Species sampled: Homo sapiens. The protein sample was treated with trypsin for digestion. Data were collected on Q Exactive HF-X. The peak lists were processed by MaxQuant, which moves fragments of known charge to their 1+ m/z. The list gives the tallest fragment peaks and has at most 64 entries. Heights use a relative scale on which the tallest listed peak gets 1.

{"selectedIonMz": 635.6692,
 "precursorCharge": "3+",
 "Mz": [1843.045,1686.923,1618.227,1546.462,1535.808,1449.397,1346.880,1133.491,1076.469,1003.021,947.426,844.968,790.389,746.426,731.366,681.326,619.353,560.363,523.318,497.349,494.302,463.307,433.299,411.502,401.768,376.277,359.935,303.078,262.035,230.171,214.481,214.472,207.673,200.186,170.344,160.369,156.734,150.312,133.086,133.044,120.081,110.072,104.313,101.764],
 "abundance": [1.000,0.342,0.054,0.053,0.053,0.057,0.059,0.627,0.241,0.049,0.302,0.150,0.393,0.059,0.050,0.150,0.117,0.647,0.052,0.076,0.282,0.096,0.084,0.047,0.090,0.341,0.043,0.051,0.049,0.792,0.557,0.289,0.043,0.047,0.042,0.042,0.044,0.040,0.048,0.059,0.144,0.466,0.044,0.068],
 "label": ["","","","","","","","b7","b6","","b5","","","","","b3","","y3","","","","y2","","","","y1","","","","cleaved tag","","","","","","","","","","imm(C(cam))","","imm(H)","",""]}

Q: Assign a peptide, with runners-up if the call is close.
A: [TMT6plex]-YQC[Carbamidomethyl]HEEGLVPSK[TMT6plex] (99%)